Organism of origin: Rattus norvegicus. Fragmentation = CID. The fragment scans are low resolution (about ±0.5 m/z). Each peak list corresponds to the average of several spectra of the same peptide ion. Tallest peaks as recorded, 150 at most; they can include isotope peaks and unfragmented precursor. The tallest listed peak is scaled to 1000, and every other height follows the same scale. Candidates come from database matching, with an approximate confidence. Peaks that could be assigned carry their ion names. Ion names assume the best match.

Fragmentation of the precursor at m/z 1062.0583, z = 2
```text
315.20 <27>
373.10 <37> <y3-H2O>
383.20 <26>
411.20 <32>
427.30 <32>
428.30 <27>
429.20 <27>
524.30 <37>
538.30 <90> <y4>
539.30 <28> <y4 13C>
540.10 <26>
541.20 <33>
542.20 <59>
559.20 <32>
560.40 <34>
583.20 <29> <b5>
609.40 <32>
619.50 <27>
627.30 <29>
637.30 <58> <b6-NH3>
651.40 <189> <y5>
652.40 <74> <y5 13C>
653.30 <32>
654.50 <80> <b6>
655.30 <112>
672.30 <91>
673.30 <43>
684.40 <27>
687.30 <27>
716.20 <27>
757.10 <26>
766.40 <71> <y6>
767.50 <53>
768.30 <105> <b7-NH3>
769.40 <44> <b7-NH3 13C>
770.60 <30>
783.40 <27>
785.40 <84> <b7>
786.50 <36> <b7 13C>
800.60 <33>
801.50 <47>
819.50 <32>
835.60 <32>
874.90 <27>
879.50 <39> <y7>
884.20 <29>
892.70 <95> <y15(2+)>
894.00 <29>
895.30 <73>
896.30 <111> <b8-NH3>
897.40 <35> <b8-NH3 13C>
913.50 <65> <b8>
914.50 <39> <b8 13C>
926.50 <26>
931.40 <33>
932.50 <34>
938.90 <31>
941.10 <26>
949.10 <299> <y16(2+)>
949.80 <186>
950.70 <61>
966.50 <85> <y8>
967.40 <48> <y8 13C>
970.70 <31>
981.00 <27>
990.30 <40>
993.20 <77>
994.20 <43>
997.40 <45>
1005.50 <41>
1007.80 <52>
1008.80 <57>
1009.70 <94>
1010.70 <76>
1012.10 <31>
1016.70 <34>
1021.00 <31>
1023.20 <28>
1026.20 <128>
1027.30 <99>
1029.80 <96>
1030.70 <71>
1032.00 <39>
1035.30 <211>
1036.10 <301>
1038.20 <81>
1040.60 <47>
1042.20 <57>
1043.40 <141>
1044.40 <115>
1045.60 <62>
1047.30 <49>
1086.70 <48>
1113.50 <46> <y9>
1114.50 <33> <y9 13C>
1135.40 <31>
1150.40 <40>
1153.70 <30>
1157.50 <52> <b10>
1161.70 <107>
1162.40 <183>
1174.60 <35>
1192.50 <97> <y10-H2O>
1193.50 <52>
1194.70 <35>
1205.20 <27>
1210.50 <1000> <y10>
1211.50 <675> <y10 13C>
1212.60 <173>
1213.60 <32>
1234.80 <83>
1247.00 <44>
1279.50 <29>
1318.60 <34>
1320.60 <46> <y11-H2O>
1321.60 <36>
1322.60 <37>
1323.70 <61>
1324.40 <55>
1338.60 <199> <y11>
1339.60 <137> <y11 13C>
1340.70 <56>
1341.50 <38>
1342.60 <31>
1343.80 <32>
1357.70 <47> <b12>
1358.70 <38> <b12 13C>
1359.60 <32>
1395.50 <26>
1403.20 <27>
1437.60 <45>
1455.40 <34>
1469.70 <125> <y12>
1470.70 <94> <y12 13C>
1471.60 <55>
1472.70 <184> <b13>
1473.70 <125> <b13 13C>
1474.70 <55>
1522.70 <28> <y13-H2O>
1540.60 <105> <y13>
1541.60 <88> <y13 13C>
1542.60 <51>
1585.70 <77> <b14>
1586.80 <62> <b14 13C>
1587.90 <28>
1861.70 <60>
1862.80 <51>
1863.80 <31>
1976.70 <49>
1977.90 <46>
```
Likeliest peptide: LIINEAMKPFSLDIFEDK
P(correct): 99%
Molecular formula: C98H155N21O29S
Calculated mass: 2122.1020 Da
Matched intensity: 46%
Backbone bonds with an ion: 12 of 17